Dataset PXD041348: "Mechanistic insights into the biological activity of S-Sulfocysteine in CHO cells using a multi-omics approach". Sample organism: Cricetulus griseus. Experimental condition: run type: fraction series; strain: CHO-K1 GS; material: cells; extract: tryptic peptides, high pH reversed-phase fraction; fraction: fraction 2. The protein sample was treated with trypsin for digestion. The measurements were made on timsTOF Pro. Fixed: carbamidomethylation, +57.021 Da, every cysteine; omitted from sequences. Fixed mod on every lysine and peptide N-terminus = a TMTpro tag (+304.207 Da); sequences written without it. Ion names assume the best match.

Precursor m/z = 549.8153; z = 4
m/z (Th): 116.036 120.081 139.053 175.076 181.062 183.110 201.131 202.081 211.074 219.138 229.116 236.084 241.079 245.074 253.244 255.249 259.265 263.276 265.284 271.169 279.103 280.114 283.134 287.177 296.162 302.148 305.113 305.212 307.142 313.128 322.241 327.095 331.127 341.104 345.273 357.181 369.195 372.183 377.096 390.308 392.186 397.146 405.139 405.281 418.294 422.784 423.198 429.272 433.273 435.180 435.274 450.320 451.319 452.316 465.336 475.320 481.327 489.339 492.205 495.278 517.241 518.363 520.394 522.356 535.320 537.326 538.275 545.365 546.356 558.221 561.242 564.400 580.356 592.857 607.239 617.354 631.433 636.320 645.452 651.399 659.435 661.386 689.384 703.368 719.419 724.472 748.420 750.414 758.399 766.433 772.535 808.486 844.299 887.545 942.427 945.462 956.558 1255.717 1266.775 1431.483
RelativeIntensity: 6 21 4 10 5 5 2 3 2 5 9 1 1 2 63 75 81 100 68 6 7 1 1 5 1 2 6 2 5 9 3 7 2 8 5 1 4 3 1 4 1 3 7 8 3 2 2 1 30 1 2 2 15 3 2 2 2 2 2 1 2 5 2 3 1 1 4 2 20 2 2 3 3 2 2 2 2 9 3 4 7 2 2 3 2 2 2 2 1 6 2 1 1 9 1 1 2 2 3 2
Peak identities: y(1) at 451.319, y(2) at 522.356, y(3) at 651.399, y(4) at 766.433, b(1) at 433.273, b(2) at 546.356, b(3) at 659.435, b(5) at 887.545, y(4)-H2O at 748.420, y(6)-H2O(2+) at 495.278, a(1) at 405.281, a(2) at 518.363, cleaved tag at 305.212
Peptide candidates: {"QLLLDSQSQLDEAK": "90%"}
Elemental formula: C83[13C]14H164N20[15N]4O32 | Error: +1.2 ppm | Share of listed intensity explained: 15% | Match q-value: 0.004 | Precursor neutral mass: 2195.232 Da